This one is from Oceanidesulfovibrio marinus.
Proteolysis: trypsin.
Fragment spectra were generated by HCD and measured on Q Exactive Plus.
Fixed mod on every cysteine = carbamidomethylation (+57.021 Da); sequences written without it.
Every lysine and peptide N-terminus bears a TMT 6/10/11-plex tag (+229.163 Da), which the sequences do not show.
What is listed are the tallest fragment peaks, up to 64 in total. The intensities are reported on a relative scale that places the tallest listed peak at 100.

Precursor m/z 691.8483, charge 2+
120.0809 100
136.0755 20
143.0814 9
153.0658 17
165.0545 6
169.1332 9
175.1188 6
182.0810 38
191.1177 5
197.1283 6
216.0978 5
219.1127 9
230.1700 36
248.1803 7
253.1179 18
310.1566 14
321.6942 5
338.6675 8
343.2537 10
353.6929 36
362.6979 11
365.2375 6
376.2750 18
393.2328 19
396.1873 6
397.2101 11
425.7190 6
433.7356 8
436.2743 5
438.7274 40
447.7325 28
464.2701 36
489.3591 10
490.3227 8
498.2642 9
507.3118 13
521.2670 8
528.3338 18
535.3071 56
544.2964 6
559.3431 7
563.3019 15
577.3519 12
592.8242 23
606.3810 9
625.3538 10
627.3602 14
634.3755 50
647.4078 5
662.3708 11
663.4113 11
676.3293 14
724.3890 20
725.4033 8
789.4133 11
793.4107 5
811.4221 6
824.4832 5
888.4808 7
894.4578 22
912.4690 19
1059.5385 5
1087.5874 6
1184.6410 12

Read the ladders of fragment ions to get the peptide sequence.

Precursor m/z = 691.8483, charge = 2+, neutral mass = 1381.682 Da.

b ladder as read from the N-terminus, with a proton (1.007) as the base:
b1 343.2537: +342.2464 = L/I with the terminal +229.16
b2 490.3227: +147.0690 = F
b3 577.3519: +87.0292 = S
b4 724.3890: +147.0371 = M(+15.99)
b5 811.4221: +87.0331 = S
b6 912.4690: +101.0469 = T
b7 1059.5385: +147.0695 = F
MH+ - H2O - last b ion: 305.14 = residues not identified by this step

Sequence with mass gaps: LFSM(+15.99)STF<gap 305.14>. L is written for L/I.

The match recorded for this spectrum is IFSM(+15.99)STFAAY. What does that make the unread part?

305.14 = AAY (calculated 305.138)
Total: 1381.679 Da calculated, 1381.682 Da from the precursor.

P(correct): 99%
Labelled peaks: {"120.0809": "immonium F", "136.0755": "immonium Y", "182.0810": "y1", "230.1700": "whole tag", "253.1179": "y2", "343.2537": "b1", "490.3227": "b2", "559.3431": "b3-H2O", "577.3519": "b3", "724.3890": "b4", "793.4107": "b5-H2O", "811.4221": "b5", "894.4578": "b6-H2O", "912.4690": "b6", "1059.5385": "b7"}